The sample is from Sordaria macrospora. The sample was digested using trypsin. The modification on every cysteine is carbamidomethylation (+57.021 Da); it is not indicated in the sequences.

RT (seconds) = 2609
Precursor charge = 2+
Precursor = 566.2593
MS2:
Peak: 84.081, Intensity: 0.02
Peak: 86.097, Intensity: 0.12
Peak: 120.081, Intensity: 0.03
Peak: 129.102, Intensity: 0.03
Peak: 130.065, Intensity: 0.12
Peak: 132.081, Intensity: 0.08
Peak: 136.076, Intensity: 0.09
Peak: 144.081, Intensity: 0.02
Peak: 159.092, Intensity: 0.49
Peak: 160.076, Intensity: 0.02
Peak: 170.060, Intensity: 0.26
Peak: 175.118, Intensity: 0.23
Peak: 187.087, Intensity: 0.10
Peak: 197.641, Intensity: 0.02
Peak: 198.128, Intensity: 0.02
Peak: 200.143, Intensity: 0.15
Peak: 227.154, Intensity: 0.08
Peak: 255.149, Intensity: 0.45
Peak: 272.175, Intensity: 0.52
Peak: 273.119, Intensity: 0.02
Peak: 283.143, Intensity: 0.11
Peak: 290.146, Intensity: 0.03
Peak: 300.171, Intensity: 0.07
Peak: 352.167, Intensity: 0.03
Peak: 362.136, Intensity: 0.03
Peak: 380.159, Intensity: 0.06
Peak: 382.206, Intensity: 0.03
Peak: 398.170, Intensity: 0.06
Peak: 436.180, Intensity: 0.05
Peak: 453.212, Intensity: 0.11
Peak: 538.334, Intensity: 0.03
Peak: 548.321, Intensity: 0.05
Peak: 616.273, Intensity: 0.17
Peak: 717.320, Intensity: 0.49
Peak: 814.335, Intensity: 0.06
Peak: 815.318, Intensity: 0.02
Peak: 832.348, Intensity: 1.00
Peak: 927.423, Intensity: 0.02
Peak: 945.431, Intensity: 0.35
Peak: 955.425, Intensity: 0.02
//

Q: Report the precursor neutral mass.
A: The m/z less the proton mass (1.00728), all multiplied by 2, is 1130.504 Da.

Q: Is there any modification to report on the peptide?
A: No modification to report.

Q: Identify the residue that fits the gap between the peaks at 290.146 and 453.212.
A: The observed gap, 163.066, agrees with the residue mass of tyrosine (Y), 163.063.

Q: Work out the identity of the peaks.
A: {"175.118": "y1 +R", "290.146": "y2 +D", "453.212": "y3 +Y", "616.273": "y4 +Y", "717.320": "y5 +T", "832.348": "y6 +D", "945.431": "y7 +L", "300.171": "b2 +WL", "273.119": "y2-NH3", "436.180": "y3-NH3", "814.335": "y6-H2O", "815.318": "y6-NH3", "927.423": "y7-H2O", "272.175": "a2", "86.097": "imm L/I", "136.076": "imm Y", "159.092": "imm W"}

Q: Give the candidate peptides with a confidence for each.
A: WLDTYYDR (99%)

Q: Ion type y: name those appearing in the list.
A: y1, y2, y3, y4, y5, y6 and y7.